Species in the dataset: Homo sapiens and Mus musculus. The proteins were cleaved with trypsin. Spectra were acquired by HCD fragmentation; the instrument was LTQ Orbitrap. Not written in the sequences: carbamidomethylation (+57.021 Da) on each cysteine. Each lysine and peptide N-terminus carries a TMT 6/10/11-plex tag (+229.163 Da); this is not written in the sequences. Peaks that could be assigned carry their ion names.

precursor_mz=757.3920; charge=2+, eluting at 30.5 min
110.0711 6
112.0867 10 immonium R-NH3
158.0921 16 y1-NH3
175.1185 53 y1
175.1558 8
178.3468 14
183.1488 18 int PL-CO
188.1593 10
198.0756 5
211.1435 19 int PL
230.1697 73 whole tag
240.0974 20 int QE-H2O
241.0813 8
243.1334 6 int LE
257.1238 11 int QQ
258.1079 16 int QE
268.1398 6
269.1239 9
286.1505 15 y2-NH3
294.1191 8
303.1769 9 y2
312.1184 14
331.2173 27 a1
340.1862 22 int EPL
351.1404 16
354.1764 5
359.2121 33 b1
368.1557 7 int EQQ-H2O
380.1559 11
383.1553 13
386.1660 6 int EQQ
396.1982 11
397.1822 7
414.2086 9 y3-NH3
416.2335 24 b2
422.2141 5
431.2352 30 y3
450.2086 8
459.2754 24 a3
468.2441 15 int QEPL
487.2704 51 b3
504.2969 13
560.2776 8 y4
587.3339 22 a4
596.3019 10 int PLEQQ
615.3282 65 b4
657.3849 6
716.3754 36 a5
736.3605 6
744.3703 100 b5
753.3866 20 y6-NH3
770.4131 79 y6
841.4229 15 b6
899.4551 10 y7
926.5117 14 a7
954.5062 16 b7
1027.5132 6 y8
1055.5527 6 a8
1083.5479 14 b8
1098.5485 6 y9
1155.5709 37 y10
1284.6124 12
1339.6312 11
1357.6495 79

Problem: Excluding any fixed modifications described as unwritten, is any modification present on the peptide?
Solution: No modifications to list.

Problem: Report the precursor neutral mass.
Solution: Taking the proton mass 1.00728 off the m/z and then multiplying by 2 gives 1512.769 Da.

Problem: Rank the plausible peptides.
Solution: EGAQEPLEQQR, probability 0.99